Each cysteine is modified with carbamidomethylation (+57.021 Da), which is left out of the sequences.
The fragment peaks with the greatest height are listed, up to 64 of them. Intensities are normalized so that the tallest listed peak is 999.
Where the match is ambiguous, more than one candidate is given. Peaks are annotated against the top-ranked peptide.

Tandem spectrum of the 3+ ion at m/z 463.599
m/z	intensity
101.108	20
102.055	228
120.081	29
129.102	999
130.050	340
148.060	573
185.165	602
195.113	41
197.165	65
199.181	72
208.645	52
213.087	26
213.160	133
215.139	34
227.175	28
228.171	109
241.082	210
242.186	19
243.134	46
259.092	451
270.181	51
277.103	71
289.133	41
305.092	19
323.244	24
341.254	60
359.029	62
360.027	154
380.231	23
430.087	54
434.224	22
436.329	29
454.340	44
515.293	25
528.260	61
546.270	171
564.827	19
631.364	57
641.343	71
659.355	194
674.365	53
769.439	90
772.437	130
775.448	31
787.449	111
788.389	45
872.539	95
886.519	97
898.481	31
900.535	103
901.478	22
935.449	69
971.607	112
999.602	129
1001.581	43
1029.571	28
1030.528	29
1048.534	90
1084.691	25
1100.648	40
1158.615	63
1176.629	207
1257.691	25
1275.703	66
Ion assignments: y1 +E 148.060, y2 +E 277.103, y5 +KLI 631.364, y8 +GSC 935.449, y9 +L 1048.534, y10 +K 1176.629, y11 +V 1275.703, b2 +LV 213.160, b3 +K 341.254, b4 +L 454.340, b8 886.519, b9 +L 999.602, y1-H2O 130.050, y2-H2O 259.092, y9-H2O 1030.528, y10-H2O 1158.615, y11-H2O 1257.691, b3-H2O 323.244, b4-H2O 436.329, a2 185.165, a9 971.607, internal LI-CO 199.181, internal IE-CO 215.139, internal LI 227.175, internal VK 228.171, internal KL 242.186, internal IE 243.134, internal CK 289.133, internal GSC 305.092, immonium K 101.108, immonium E 102.055
Match: LVKLGSCKLIEE (confidence 0.99)
PTMs: only the fixed ones; Calculated mass: 1387.7745 Da; Bonds covered: 9 of 11; Species: Homo sapiens; Measured neutral mass: 1387.775 Da

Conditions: Derived from Homo sapiens. Experimental condition: strain: HEK 293T cells (expression host); material: purified recombinant Sgk3 protein; extract: GluC digest. The proteins had been digested by Glu-C. Run on Q Exactive. Note that fragments of known charge are reported as if singly charged.